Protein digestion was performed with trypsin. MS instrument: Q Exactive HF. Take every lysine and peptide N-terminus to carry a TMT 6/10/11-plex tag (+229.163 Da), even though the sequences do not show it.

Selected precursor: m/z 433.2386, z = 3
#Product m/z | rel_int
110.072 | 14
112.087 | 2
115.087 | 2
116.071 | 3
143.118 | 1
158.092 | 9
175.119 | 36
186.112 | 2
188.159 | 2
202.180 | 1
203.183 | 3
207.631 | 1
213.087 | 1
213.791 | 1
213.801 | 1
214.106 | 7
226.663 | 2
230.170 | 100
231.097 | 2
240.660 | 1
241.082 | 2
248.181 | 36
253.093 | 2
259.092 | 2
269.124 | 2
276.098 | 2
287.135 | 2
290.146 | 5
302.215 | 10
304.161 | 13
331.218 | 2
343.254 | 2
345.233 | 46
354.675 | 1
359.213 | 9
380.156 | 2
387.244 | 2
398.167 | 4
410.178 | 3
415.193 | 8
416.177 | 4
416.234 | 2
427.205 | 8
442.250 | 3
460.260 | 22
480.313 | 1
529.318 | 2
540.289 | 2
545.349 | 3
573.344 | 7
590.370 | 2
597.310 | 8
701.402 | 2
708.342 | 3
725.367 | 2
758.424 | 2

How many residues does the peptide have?
A total of 9 residues.

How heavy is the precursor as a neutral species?
1296.694 Da, where the mass equals 3 times (m/z − 1.00728).

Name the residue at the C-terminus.
R (arginine).

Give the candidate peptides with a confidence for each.
ETLQGLHDR (99%)

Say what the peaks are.
110.07 is Imm-H | 112.09 is Imm-R-NH3 | 158.09 is y1-NH3 | 175.12 is y1 | 214.11 is y3^2+ | 230.17 is cleaved tag | 290.15 is y2 | 331.22 is a1 | 354.68 is y6-NH3^2+ | 359.21 is b1 | 410.18 is y3-NH3 | 427.21 is y3 | 442.25 is b2-H2O | 460.26 is b2 | 540.29 is y4 | 545.35 is a3 | 573.34 is b3 | 597.31 is y5 | 701.40 is b4 | 708.34 is y6-NH3 | 725.37 is y6 | 758.42 is b5

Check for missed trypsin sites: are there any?
Zero.

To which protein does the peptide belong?
Carnosine synthase 1 (CARNS1, A0A5F5PTY9), residues 881 to 889.

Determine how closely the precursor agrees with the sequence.
The error is -3.8 ppm relative to the theoretical m/z of 433.2402.

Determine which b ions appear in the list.
b1, b2, b3, b4 and b5.